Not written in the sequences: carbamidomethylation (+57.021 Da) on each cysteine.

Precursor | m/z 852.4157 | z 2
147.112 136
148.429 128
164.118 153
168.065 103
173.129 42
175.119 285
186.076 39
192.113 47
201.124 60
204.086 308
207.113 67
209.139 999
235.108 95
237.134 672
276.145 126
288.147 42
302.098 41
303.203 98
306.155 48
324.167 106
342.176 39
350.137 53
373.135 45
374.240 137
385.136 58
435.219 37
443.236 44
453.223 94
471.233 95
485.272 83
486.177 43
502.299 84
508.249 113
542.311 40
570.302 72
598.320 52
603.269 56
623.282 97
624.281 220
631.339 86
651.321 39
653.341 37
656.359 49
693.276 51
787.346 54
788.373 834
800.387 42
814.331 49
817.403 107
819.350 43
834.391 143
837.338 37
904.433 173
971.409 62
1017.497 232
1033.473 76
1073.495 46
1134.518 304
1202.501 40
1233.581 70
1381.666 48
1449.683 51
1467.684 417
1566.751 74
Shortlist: {"HVSFVTESGEEQAGVK": "confident"}
Mods: none
Calculated monoisotopic mass: 1702.8162 Da
Bonds covered: 13 of 15
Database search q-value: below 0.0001
Order not shown by the fragments: G9-E10, G14-V15
What each peak is: 209.139 is a2; 237.134 is b2; 1467.684 is y14; 1134.518 is y11; 904.433 is y9; 374.240 is y4; 147.112 is y1; 817.403 is y8; 324.167 is b3; 303.203 is y3; 471.233 is b4; 235.108 is SF internal; 453.223 is b4-H2O; 631.339 is y6; 502.299 is y5; 485.272 is y5-NH3; 1033.473 is y10; 1566.751 is y15; 570.302 is b5; 1233.581 is y12; 207.113 is SF-CO internal; 201.124 is VT internal; 1449.683 is y14-H2O; 306.155 is b3-H2O; 1073.495 is b10; 443.236 is a4; 173.129 is VT-CO internal; 800.387 is b7; 542.311 is a5; 435.219 is b8-H2O(2+); 653.341 is b6-H2O

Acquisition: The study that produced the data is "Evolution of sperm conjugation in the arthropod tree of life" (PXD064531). Recorded for this sample: organism: Cuerna striata; material: spermatostyles (pooled from several males); extract: SDS-PAGE gel slice, in-gel tryptic digest; fraction: gel slice 2. The protease here was trypsin. Instrument for these spectra: Orbitrap Fusion Lumos.